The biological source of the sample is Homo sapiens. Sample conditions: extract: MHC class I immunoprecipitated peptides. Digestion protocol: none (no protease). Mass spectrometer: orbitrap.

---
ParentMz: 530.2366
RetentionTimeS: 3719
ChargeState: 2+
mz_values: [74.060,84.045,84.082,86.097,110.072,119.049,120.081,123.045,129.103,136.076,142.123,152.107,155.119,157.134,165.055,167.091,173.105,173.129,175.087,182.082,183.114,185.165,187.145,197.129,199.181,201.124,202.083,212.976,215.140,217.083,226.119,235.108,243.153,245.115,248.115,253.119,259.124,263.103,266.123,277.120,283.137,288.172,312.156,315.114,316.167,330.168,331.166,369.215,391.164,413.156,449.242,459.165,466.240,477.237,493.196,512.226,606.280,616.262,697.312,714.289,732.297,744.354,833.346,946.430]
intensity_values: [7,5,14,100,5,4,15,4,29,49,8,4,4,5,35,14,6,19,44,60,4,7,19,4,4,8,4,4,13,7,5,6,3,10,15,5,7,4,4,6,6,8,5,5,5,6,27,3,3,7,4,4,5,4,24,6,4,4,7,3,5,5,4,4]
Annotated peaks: 182.082 y1; 253.119 y2; 215.140 b2; 330.168 b3; 477.237 b4; 606.280 b5; 235.108 y2-H2O; 197.129 b2-H2O; 312.156 b3-H2O; 187.145 a2; 449.242 a4; 391.164 int FEN; 493.196 int TDFE; 74.060 T immonium; 84.045 E-H2O immonium; 86.097 L/I immonium; 120.081 F immonium; 136.076 Y immonium
Suggested sequence: LTDFENSAY (almost certain)
Modified residues: none
Chemical formula: C47H66N10O18
Monoisotopic mass: 1058.4557 Da
Taxon: Homo sapiens
Observed mass: 1058.459 Da